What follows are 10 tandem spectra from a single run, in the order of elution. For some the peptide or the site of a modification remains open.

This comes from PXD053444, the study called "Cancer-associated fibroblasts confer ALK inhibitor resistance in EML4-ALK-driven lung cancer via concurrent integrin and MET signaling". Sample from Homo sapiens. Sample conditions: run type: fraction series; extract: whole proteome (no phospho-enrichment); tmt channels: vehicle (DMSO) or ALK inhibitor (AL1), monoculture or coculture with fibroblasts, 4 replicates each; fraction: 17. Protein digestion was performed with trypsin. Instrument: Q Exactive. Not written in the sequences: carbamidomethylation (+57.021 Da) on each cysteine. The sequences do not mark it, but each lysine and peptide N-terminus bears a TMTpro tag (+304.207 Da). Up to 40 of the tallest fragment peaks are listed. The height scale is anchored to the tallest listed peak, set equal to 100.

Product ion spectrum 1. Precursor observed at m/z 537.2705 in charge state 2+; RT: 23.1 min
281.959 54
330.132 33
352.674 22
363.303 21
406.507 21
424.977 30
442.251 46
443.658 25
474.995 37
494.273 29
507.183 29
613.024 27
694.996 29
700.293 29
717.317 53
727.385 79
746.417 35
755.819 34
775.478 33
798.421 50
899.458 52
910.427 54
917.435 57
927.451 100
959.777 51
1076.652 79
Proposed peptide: unassigned
Observed mass: 1072.526 Da

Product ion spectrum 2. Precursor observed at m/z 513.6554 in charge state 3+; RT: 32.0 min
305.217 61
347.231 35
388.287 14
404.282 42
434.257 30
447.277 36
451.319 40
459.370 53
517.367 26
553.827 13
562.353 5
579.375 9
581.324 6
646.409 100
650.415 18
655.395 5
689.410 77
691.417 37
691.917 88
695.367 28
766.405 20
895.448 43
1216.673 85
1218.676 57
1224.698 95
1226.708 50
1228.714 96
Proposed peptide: VIESRAQK
Estimated probability: 95%
Modified residues: only the fixed ones
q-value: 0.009
Observed mass: 1537.944 Da
Fragment ions:
- b1, 404.28
- y5 2+, 447.28
- y1, 451.32
- b2, 517.37
- y2-NH3, 562.35
- y2, 579.38
- b3, 646.41
- y3, 650.42

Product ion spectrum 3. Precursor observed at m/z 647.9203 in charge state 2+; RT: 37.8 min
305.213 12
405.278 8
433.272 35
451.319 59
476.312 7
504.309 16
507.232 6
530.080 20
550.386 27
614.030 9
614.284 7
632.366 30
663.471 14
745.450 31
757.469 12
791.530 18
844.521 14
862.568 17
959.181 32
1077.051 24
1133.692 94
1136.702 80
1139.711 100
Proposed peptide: QAALGVK
Estimated probability: 30%
Other contenders: QAAGLVK [15%]
These differ by one swap of neighbours.
Observed mass: 1293.826 Da
Fragment ions for the leading candidate:
- intact tag, 305.21
- a1, 405.28
- b1, 433.27
- y1, 451.32
- a2, 476.31
- b2, 504.31
- y2, 550.39
- b5, 745.45
- y5, 791.53
- b6, 844.52
- y6, 862.57

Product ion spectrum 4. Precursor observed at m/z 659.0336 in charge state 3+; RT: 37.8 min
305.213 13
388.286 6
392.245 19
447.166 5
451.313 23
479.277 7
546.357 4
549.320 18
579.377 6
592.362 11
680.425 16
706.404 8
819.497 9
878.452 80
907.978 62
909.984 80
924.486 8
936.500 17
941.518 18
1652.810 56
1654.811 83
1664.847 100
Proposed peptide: SSLNGDNFRTQK
Estimated probability: 99%
Modified residues: only the fixed ones
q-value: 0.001
Observed mass: 1974.079 Da
Fragment ions:
- intact tag, 305.21
- b1, 392.25
- b2, 479.28
- y6 2+, 549.32
- y2, 579.38
- b3, 592.36
- y3, 680.43
- b4, 706.40
- y4-NH3, 819.50
- b6, 878.45

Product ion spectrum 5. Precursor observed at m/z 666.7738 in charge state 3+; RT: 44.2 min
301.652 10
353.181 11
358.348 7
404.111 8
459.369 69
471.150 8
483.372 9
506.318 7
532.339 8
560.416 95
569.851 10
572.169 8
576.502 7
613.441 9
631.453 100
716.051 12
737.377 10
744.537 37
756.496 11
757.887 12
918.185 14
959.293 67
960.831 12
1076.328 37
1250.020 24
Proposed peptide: no reliable match
Observed mass: 1997.300 Da

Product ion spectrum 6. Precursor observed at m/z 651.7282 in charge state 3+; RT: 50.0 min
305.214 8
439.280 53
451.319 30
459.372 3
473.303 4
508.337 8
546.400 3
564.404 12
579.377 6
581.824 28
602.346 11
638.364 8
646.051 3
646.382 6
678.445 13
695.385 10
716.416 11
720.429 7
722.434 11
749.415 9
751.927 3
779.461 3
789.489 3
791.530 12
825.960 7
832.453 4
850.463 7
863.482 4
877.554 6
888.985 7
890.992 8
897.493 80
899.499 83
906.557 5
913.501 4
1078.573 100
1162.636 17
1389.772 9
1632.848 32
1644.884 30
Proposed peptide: RLAESSVDLNLK
Estimated probability: 75%
Observed mass: 1952.163 Da
Fragment ions:
- intact tag, 305.21
- y1, 451.32
- a2, 546.40
- y2, 564.40
- b8 2+, 581.82
- b9 2+, 638.36
- p-NH3 3+, 646.05
- y3, 678.45
- b10 2+, 695.39
- b11 2+, 751.93
- y4, 791.53
- y5, 906.56
- b8, 1162.64
- b10, 1389.77

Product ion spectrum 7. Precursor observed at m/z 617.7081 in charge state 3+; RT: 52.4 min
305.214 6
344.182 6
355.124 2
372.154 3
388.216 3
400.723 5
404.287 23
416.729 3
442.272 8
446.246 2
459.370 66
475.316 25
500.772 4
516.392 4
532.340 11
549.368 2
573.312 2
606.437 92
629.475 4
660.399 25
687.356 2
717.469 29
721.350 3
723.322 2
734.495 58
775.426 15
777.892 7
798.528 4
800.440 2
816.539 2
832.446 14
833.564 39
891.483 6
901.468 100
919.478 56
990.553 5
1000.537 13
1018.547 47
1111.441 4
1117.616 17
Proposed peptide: unidentified
Observed mass: 1850.102 Da

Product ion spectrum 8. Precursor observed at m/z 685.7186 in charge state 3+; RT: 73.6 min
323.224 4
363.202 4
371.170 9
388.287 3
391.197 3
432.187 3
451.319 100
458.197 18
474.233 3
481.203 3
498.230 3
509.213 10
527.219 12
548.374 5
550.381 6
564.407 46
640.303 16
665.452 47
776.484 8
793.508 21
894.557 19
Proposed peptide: none found
Observed mass: 2054.134 Da

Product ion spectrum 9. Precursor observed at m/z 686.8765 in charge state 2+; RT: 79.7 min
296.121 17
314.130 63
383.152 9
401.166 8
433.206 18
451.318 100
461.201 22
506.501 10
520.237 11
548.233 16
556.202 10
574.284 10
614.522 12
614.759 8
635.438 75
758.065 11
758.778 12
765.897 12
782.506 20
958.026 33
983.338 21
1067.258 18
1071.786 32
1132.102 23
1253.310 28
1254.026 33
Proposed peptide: no peptide assigned
Observed mass: 1371.738 Da

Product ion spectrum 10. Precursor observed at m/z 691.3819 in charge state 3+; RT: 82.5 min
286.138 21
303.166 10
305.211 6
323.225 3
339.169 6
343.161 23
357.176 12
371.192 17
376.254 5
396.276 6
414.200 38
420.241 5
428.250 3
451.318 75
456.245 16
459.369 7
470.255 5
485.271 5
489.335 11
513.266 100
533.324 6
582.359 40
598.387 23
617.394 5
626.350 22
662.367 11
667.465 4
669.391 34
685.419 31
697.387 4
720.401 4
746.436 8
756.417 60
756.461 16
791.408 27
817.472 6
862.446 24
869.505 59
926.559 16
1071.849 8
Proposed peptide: no peptide assigned
Observed mass: 2071.124 Da